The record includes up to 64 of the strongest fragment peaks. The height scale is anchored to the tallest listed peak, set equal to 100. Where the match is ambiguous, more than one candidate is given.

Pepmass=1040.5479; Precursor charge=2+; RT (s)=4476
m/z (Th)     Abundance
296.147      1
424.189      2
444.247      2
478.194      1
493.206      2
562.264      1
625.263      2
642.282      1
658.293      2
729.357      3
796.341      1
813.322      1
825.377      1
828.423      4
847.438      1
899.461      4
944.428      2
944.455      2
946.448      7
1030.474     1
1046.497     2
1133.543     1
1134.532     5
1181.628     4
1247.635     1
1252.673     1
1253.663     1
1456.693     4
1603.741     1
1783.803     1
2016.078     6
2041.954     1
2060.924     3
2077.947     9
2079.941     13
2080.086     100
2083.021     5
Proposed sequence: KDEWGLVAPISPGPLTPM[Oxidation]R - 60%
Annotated peaks: 1181.628 (y11); 1252.673 (y12); 729.357 (b6); 828.423 (b7); 899.461 (b8); 2080.086 (precursor)

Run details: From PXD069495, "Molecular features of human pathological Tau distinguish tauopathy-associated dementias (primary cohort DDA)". In terms of species, the sample is from Homo sapiens. Protease: trypsin. Which instrument? timsTOF Pro.